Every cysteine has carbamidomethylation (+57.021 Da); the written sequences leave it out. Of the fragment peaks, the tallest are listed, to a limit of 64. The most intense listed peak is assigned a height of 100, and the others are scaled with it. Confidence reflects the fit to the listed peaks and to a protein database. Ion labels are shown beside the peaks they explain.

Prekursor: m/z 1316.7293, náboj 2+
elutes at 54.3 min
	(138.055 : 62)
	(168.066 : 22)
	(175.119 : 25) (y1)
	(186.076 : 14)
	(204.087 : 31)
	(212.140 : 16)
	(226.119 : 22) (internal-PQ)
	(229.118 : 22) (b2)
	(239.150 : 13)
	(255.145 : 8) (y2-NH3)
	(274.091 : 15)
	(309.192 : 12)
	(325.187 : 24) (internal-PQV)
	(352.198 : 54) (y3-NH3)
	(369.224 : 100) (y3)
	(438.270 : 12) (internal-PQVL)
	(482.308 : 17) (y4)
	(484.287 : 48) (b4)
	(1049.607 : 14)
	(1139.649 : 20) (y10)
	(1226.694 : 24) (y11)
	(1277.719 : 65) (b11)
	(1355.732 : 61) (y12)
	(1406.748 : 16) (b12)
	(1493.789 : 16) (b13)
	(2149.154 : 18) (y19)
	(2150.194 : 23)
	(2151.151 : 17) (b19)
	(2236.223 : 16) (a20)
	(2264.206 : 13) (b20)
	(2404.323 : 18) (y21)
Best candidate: VEVRPQVLIQDESPNVTVFIPPR [very likely]
Modifications: none | Molecular formula: C119H194N32O35 | Precursor error: +2.1 ppm | Matched intensity: 73% | Source protein: Ig mu chain C region (IGHM, A0A3Q2H908) | Neutral mass: 2631.444 Da

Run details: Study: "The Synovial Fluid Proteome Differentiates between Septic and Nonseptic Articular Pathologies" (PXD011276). Derived from Equus caballus. Recorded for this sample: material: synovial fluid; health: osteoarthritis; extract: ProteoMiner low-abundance protein enrichment, on-bead tryptic digest. The protease used was trypsin. Acquired on Q Exactive.